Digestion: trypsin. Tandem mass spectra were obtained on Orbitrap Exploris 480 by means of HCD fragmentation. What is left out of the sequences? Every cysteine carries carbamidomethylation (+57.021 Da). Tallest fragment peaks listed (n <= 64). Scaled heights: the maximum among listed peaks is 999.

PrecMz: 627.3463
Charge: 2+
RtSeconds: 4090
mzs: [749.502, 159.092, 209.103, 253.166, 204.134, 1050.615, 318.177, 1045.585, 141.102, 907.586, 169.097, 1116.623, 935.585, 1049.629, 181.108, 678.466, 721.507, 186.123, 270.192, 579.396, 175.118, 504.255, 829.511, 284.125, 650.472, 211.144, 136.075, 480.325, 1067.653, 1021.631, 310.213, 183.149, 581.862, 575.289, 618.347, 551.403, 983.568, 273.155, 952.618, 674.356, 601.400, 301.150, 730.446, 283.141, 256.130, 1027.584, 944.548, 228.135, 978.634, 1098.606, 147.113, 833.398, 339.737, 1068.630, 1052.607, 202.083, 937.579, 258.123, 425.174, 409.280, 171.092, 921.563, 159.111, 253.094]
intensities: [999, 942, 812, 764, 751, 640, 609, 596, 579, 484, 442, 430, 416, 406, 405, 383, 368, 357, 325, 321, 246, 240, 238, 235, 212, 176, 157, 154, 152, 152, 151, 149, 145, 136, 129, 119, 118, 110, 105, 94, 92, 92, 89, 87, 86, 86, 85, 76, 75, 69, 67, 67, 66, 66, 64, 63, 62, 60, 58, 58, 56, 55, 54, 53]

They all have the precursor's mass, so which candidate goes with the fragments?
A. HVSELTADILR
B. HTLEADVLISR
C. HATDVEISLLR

Option C. b and y ions matched to peaks: 2 for A, 2 for B and 9 for C.

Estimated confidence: 99%
What each peak is: {"175.12": "y1 +R", "601.40": "y5", "730.45": "y6 +E", "829.51": "y7 +V", "944.55": "y8 +D", "1045.59": "y9 +T", "1116.62": "y10 +A", "209.10": "b2 +HA", "425.17": "b4 +TD", "270.19": "y2-H2O", "1027.58": "y9-H2O", "1098.61": "y10-H2O", "181.11": "a2", "618.35": "p-H2O(2+)"}